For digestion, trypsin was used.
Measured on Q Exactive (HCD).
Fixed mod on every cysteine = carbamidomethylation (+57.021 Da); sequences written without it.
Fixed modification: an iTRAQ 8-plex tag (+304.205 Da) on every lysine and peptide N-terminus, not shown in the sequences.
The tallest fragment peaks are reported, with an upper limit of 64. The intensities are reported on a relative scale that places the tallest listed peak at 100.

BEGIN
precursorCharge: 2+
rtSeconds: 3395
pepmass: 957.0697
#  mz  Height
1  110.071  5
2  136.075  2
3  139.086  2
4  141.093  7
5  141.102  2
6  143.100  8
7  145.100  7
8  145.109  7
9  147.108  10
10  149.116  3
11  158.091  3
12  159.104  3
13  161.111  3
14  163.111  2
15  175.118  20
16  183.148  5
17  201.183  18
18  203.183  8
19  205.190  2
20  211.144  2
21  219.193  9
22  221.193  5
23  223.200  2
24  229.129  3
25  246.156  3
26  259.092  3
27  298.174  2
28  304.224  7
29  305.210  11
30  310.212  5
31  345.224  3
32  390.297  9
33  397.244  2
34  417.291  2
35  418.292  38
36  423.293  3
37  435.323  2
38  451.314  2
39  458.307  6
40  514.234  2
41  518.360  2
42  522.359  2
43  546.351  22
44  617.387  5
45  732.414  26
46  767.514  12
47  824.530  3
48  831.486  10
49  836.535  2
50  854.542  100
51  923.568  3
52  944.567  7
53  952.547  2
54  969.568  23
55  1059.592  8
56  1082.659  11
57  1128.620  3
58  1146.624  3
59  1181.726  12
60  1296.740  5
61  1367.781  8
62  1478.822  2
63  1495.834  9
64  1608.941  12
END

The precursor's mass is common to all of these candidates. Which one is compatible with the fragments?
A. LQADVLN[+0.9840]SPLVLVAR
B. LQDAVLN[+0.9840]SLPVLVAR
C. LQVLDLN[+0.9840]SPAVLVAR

It's A: LQADVLN[+0.9840]SPLVLVAR.

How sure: 0.99
Fragment annotation:
mz,ion
158.091,y1-17
175.118,y1
183.148,int(PL-28)
211.144,int(PL)
229.129,y2-17
246.156,y2
298.174,int(SPL)
305.210,intact tag
310.212,int(PLV)
345.224,y3
390.297,a1
397.244,int(SPLV)
418.292,b1
423.293,int(PLVL)
458.307,y4
518.360,a2
522.359,int(PLVLV)
546.351,b2
617.387,b3
732.414,b4
767.514,y7
831.486,b5
836.535,y8-18
854.542,y8
944.567,b6
952.547,y9-17
969.568,y9
1059.592,b7
1082.659,y10
1128.620,b8-18
1146.624,b8
1181.726,y11
1296.740,y12
1367.781,y13
1478.822,y14-17
1495.834,y14